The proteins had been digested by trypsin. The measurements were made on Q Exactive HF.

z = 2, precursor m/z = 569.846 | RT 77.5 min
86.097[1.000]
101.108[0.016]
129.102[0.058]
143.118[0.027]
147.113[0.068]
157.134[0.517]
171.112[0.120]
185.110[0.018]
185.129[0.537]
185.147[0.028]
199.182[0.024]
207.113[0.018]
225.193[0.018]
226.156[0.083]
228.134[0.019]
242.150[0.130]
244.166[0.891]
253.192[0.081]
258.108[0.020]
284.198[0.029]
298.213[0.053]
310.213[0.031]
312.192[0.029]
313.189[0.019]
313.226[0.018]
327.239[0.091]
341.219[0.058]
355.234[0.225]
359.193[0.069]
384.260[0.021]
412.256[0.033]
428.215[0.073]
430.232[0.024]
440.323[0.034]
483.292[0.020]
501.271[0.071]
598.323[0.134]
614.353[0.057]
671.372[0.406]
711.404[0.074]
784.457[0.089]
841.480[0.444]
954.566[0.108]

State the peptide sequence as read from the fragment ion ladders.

Precursor at m/z 569.846 and 2+, hence neutral mass 1137.677 Da.

y ions: C-terminus first, starting mass water plus a proton (19.018):
y1 147.113: +128.095 = K
y2 244.166: +97.053 = P
y3 359.193: +115.027 = D
y4 430.232: +71.039 = A
y5 501.271: +71.039 = A
y6 614.353: +113.082 = L/I
y7 671.372: +57.019 = G
y8 784.457: +113.085 = L/I
y9 841.480: +57.023 = G
y10 954.566: +113.086 = L/I
From: last y ion; to: whole peptide (MH+); difference: 184.12 = maybe A + L/I; order not shown

b ions: N-terminus first, starting mass one proton (1.007):
b2 185.129: +184.122 = maybe A + L/I; order not shown
b3 298.213: +113.084 = L/I
b4 355.234: +57.021 = G

That gives [184.122 Da]LGLGLAADPK; these steps do not settle the rest. I and L are not distinguished.

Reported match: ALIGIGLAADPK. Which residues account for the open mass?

- AL: calculated 184.121, observed 184.122
The whole peptide comes to 1137.676 Da, against 1137.677 measured.

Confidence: confident, 99%
Fragment ions:
- imm L/I, 86.097
- imm K, 101.108
- y1-H2O+, 129.102
- internal-IG-CO, 143.118
- y1+, 147.113
- a2+, 157.134
- internal-IG, 171.112
- b2+, 185.129
- y2-H2O+, 226.156
- internal-GIG, 228.134
- internal-GLA, 242.150
- y2+, 244.166
- internal-AAD, 258.108
- internal-LIG, 284.198
- b3+, 298.213
- internal-GLAA, 313.189
- a4+, 327.239
- internal-IGIG, 341.219
- b4+, 355.234
- y3+, 359.193
- y4+, 430.232
- y5+, 501.271
- y6+, 614.353
- y7+, 671.372
- y8+, 784.457
- y9+, 841.480
- y10+, 954.566